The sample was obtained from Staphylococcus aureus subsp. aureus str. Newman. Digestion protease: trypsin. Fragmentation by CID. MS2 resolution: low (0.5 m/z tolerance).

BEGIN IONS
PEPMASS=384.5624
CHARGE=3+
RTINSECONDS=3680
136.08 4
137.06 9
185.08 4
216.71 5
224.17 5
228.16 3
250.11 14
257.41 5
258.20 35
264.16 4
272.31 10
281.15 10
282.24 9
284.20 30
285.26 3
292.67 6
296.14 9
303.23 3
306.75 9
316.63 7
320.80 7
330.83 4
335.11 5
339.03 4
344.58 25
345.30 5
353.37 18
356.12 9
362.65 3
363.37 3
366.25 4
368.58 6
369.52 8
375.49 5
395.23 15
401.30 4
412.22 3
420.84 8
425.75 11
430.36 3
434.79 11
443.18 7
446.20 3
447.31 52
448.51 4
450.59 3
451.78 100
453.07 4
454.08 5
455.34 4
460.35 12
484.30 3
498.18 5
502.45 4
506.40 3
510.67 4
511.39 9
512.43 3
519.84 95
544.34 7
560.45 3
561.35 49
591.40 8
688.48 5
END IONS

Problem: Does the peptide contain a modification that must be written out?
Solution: Yes (a heavy SILAC label on K2 and a heavy SILAC label on R9).

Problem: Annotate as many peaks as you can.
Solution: 136.08: immonium Y, 185.08: y1, 250.11: b2, 281.15: y4++, 284.20: y2, 296.14: b5++, 345.30: b3-H2O, 353.37: b6++, 363.37: b3, 395.23: y6++, 425.75: b7-H2O++, 434.79: b7++, 447.31: y3, 448.51: y3 13C, 451.78: y7++, 460.35: b4, 484.30: b8++, 519.84: y8++, 561.35: y4, 591.40: b5

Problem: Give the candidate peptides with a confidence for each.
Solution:
1. LK(+8.01)LPMNYVR(+10.01) 0.99

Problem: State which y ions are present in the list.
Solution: y1, y2, y3, y4, y6, y7 and y8.

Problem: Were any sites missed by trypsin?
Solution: None.

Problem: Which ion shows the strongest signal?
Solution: m/z 451.78 is labelled y7++, which refers to the last 7 residues (LPMNYVR), charge 2+.